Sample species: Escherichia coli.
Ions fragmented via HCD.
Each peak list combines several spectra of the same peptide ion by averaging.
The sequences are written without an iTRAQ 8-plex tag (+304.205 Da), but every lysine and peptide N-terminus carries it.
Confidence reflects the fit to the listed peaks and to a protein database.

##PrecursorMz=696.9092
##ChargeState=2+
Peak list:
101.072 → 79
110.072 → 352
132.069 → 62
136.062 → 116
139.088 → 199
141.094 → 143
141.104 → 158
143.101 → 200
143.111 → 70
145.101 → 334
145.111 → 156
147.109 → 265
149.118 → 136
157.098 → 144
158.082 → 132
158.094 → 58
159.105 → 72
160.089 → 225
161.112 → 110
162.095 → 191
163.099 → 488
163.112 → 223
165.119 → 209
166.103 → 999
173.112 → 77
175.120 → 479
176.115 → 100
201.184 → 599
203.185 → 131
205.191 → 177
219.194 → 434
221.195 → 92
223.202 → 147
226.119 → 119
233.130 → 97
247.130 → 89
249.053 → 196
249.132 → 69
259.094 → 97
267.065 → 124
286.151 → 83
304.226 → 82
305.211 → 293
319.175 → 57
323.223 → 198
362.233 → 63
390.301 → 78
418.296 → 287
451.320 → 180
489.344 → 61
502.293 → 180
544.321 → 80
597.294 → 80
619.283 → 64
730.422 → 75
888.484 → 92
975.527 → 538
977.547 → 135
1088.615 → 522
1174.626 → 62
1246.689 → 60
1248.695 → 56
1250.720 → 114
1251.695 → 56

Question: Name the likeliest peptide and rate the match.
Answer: ISSASVGAIQR [99%]

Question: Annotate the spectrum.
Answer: 101.072 is immonium Q, 158.094 is y1-NH3, 175.120 is y1, 286.151 is y2-NH3, 305.211 is tag ion, 390.301 is a1, 418.296 is b1, 544.321 is y5, 730.422 is y7, 888.484 is y9, 975.527 is y10, 977.547 is b8